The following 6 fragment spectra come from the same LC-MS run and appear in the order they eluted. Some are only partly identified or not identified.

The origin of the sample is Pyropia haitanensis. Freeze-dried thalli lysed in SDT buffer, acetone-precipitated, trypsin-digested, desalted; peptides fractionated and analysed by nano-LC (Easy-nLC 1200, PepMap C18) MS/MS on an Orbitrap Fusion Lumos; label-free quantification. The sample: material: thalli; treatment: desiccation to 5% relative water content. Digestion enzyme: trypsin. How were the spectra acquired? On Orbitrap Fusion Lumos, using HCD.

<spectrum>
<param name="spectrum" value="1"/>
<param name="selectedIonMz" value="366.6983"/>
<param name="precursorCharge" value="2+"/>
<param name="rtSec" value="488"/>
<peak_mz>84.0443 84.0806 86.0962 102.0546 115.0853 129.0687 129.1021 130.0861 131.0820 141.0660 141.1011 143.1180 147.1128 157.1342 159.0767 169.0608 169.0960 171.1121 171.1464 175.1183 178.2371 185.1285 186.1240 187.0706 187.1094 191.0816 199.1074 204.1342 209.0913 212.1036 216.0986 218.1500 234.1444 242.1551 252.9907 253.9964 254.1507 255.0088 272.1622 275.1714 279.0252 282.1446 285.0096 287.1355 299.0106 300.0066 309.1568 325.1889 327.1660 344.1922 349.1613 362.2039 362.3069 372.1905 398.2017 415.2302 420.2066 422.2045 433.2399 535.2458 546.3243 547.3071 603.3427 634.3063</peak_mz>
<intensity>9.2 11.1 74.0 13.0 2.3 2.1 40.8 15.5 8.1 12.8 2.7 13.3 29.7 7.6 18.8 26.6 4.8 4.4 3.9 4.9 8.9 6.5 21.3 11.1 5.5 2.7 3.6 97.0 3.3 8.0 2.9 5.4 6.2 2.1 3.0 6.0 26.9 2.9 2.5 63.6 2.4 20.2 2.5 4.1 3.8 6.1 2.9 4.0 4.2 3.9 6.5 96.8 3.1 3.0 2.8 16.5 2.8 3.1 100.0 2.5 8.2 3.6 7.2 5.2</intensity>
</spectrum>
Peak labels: 147.1128 y1 +K, 204.1342 y2 +G, 275.1714 y3 +A, 362.2039 y4 +S, 433.2399 y5 +A, 546.3243 y6 +L, 603.3427 y7 +G, 187.0706 b2 +EG, 129.1021 y1-18, 130.0861 y1-17, 186.1240 y2-18, 187.1094 y2-17, 344.1922 y4-18, 415.2302 y5-18, 169.0608 b2-18, 282.1446 b3-18, 102.0546 a1, 159.0767 a2, 272.1622 a3, 143.1180 internal GL-28, 157.1342 internal LA-28, 171.1121 internal GL, 185.1285 internal LA, 216.0986 internal SAG, 287.1355 internal ASAG, 84.0443 immonium E-18, 84.0806 immonium K-17, 86.0962 immonium L/I
First choice: EGLASAGK 0.99
Mods: none | Share of listed intensity explained: 80% | Measured neutral mass: 731.382 Da | Order not shown by the fragments: none

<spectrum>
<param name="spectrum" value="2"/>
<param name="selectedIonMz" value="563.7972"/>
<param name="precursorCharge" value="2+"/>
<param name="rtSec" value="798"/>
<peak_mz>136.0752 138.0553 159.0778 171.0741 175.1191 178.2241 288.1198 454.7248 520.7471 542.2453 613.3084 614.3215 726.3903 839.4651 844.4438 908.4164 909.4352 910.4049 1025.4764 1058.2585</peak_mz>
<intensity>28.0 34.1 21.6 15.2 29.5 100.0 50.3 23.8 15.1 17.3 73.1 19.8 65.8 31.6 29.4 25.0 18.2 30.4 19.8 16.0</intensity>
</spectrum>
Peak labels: 175.1191 y1 +R, 613.3084 y5, 726.3903 y6 +L, 839.4651 y7 +L, 159.0778 b2 +TG, 288.1198 b3 +E
First choice: TGELLAETHR 0.95
Mods: none | Share of listed intensity explained: 41% | Measured neutral mass: 1125.580 Da | Order not shown by the fragments: T1-G2, A6-H9

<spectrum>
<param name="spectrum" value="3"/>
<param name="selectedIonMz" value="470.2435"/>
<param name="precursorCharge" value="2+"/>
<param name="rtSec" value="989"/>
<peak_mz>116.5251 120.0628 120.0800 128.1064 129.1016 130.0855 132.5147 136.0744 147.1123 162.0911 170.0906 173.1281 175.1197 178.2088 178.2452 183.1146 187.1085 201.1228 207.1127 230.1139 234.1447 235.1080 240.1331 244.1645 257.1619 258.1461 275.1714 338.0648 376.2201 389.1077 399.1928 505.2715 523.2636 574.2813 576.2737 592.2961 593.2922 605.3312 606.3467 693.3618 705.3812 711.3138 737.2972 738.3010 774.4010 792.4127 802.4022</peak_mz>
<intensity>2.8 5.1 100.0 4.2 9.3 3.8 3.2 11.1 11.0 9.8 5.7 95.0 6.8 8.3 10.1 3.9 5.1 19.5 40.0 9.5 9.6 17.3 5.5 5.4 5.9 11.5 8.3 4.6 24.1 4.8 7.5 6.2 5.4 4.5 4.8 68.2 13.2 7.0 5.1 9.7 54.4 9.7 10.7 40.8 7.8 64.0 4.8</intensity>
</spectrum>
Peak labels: 147.1123 y1 +K, 275.1714 y2 +Q, 376.2201 y3 +T, 592.2961 y5 +SE, 705.3812 y6 +I, 792.4127 y7 +S, 235.1080 b2 +FS, 129.1016 y1-18, 130.0855 y1-17, 257.1619 y2-18, 258.1461 y2-17, 574.2813 y5-18, 774.4010 y7-18, 207.1127 a2, 173.1281 internal SI-28, 183.1146 internal SI-18, 201.1228 internal SI, 230.1139 internal TQ, 120.0800 immonium F
First choice: FSISETQK 0.99
Mods: none | Share of listed intensity explained: 71% | Measured neutral mass: 938.472 Da | Order not shown by the fragments: S4-E5

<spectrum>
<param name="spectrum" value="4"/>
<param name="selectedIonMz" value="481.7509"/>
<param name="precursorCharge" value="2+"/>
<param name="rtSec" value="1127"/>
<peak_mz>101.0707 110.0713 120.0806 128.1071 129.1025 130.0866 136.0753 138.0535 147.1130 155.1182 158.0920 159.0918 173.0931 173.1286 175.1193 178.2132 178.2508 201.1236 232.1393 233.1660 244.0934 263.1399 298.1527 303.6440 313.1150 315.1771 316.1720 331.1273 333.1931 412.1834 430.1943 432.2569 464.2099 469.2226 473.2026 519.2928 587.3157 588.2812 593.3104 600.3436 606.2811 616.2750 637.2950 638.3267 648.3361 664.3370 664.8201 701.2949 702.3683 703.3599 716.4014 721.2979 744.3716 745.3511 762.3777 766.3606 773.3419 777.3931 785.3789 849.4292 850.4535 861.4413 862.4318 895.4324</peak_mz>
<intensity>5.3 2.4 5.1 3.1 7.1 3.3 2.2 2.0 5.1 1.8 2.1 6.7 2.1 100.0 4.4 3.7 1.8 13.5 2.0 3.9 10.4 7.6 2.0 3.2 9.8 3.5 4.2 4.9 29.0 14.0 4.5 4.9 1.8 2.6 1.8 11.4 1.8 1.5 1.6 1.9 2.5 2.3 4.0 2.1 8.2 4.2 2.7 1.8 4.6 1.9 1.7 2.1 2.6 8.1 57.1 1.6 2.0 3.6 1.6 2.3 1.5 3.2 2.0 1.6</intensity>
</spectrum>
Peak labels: 147.1130 y1 +K, 333.1931 y2 +W, 432.2569 y3 +V, 519.2928 y4 +S, 648.3361 y5 +E, 762.3777 y6 +N, 861.4413 y7 +V, 201.1236 b2 +TV, 129.1025 y1-18, 130.0866 y1-17, 744.3716 y6-18, 745.3511 y6-17, 173.1286 a2, 244.0934 internal NE, 313.1150 internal NES-18, 331.1273 internal NES, 430.1943 internal VNES, 159.0918 immonium W
First choice: TVNESVWK 0.99
Mods: none | Share of listed intensity explained: 68% | Measured neutral mass: 961.487 Da | Order not shown by the fragments: none

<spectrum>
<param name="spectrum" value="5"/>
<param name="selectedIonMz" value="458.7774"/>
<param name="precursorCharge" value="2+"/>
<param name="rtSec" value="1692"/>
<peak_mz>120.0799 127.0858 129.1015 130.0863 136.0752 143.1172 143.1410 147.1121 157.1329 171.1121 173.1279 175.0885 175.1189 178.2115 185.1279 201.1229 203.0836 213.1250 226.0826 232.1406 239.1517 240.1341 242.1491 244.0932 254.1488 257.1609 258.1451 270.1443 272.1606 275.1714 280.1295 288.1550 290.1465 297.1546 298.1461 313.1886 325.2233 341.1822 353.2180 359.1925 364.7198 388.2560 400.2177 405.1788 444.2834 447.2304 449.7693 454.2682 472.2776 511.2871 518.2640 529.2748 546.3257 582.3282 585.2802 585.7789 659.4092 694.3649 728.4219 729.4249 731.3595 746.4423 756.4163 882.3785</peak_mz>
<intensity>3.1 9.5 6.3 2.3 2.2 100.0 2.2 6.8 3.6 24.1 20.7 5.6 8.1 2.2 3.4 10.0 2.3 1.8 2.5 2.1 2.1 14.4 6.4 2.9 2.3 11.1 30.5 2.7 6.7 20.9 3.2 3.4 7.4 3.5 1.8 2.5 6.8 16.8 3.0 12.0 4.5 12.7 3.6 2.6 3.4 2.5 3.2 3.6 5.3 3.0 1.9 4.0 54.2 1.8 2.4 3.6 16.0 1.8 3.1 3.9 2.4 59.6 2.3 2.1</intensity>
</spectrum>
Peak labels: 147.1121 y1 +K, 275.1714 y2 +Q, 388.2560 y3 +I, 546.3257 y5 +SA, 659.4092 y6 +L, 746.4423 y7 +S, 171.1121 b2 +GL, 258.1451 b3 +S, 129.1015 y1-18, 130.0863 y1-17, 257.1609 y2-18, 364.7198 y7-18^2+, 240.1341 b3-18, 353.2180 b4-18, 511.2871 b6-18, 143.1172 a2, 449.7693 p-18^2+, 157.1329 internal AI-28, 173.1279 internal LS-28, 185.1279 internal AI, 201.1229 internal LS, 242.1491 internal IQ, 254.1488 internal LSA-18, 270.1443 internal SLS-18, 272.1606 internal LSA, 288.1550 internal SLS, 313.1886 internal AIQ, 359.1925 internal SLSA, 400.2177 internal SAIQ
First choice: GLSLSAIQK 0.95
Mods: none | Share of listed intensity explained: 77% | Measured neutral mass: 915.540 Da | Order not shown by the fragments: G1-L2, S5-A6

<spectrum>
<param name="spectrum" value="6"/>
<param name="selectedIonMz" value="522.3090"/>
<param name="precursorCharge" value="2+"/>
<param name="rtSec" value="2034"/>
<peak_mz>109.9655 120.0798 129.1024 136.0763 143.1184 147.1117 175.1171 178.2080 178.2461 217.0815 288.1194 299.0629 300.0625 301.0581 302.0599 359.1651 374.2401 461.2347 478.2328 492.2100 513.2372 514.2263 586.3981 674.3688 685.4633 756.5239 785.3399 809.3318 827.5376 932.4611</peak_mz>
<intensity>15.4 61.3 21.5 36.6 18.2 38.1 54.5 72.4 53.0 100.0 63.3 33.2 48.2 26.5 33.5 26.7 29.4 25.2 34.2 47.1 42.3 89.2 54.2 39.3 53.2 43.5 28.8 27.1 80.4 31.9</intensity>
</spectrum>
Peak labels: none made
First choice: unidentified
Measured neutral mass: 1042.603 Da